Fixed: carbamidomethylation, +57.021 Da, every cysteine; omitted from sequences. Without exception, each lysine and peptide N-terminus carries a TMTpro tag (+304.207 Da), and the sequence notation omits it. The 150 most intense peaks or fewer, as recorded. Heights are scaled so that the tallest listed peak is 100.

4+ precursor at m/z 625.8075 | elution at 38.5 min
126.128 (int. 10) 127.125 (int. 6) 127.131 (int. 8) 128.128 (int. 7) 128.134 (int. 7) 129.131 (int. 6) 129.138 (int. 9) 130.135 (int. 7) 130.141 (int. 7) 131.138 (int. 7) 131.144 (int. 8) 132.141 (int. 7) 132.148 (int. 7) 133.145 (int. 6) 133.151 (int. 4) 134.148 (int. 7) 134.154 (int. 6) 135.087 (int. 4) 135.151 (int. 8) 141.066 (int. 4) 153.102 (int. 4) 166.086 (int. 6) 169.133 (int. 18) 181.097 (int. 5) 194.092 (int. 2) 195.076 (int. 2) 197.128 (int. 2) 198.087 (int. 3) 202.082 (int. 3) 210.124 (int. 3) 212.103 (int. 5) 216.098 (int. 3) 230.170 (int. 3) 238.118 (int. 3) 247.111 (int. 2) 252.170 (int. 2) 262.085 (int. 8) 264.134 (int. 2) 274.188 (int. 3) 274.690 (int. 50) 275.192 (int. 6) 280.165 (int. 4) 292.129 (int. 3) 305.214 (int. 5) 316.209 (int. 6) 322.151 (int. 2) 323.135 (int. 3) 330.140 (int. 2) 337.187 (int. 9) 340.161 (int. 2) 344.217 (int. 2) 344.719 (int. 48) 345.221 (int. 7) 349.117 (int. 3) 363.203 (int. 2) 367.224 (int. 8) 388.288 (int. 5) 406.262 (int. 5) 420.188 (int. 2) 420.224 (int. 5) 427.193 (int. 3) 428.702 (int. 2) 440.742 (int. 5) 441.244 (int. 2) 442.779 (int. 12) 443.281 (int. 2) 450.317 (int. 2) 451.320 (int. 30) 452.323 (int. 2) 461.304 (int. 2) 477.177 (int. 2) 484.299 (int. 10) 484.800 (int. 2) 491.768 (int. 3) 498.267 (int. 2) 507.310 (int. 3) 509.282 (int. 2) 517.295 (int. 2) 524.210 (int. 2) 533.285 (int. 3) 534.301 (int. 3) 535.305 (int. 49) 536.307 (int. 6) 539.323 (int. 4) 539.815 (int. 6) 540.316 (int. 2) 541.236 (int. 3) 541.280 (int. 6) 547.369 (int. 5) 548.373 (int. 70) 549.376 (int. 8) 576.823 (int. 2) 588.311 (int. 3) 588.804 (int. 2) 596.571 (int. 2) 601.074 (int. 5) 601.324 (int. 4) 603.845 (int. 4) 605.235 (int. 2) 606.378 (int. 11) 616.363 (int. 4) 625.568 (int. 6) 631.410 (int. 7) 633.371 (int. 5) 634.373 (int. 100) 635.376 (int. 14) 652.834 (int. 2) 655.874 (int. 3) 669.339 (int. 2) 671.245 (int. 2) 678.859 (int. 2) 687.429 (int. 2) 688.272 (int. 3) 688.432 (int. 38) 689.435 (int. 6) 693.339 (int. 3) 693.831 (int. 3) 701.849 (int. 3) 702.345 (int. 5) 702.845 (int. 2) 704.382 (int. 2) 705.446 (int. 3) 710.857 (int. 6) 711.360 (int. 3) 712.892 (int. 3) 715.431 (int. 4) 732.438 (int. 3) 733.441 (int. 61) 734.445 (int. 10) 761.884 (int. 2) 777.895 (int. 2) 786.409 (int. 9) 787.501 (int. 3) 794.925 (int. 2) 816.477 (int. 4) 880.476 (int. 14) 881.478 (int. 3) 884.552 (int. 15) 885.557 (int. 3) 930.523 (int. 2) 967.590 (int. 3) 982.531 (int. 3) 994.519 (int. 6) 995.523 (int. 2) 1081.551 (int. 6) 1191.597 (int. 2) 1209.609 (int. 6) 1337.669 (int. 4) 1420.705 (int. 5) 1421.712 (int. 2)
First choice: TEVVM[Oxidation]NSQQT[Phospho]PVGT[Phospho]PK
Est. probability: 0.99
Next best: none
Theoretical neutral mass: 2499.1979 Da | Bonds covered: 13 of 15 | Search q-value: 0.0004 | Species: Homo sapiens | Stretches of unproven order: P11-V12, G13-T14
Peak labels:
* 126.128 = tag reporter
* 127.125 = tag reporter
* 127.131 = tag reporter
* 128.128 = tag reporter
* 128.134 = tag reporter
* 129.131 = tag reporter
* 129.138 = tag reporter
* 130.135 = tag reporter
* 130.141 = tag reporter
* 131.138 = tag reporter
* 131.144 = tag reporter
* 132.141 = tag reporter
* 132.148 = tag reporter
* 133.145 = tag reporter
* 133.151 = tag reporter
* 134.148 = tag reporter
* 134.154 = tag reporter
* 135.151 = tag reporter
* 169.133 = internal PV-CO
* 197.128 = internal PV
* 198.087 = internal SQ-H2O
* 202.082 = internal NS
* 216.098 = internal SQ
* 247.111 = internal VM[Oxidation]
* 262.085 = internal M[Oxidation]N
* 274.690 = y2++
* 275.192 = y2++ M+1
* 305.214 = intact tag
* 316.209 = y3-H3PO4++
* 330.140 = internal NSQ
* 344.719 = y4-H3PO4++
* 345.221 = y4-H3PO4++ M+1
* 349.117 = internal M[Oxidation]NS
* 406.262 = b1+
* 442.779 = y6-H3PO4++
* 443.281 = y6-H3PO4++ M+1
* 451.320 = y1+
* 452.323 = y1+ M+1
* 477.177 = internal M[Oxidation]NSQ
* 491.768 = y6++
* 507.310 = a2+
* 517.295 = b2-H2O+
* 533.285 = y7-H3PO4++
* 535.305 = b2+
* 536.307 = b2+ M+1
* 548.373 = y2+
* 549.376 = y2+ M+1
* 606.378 = a3+
* 616.363 = b3-H2O+
* 631.410 = y3-H3PO4+
* 634.373 = b3+
* 635.376 = b3+ M+1
* 688.432 = y4-H3PO4+
* 689.435 = y4-H3PO4+ M+1
* 705.446 = a4+
* 715.431 = b4-H2O+
* 733.441 = b4+
* 734.445 = b4+ M+1
* 761.884 = y11-H3PO4++
* 786.409 = y4+
* 787.501 = y5-H3PO4+
* 816.477 = b5-CH4SO+
* 880.476 = b5+
* 881.478 = b5+ M+1
* 884.552 = y6-H3PO4+
* 885.557 = y6-H3PO4+ M+1
* 930.523 = b6-CH4SO+
* 982.531 = y6+
* 994.519 = b6+
* 995.523 = b6+ M+1
* 1081.551 = b7+
* 1191.597 = b8-H2O+
* 1209.609 = b8+
* 1337.669 = b9+
* 1420.705 = b10-H3PO4+
* 1421.712 = b10-H3PO4+ M+1

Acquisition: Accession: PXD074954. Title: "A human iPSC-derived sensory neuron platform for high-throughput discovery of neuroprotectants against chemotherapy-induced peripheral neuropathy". Biological source: Homo sapiens. Recorded for this sample: run type: fraction series; extract: Fe-NTA phosphopeptide enrichment; fraction: 21. Digestion enzyme: trypsin. Spectra were recorded on Orbitrap Ascend using HCD fragmentation.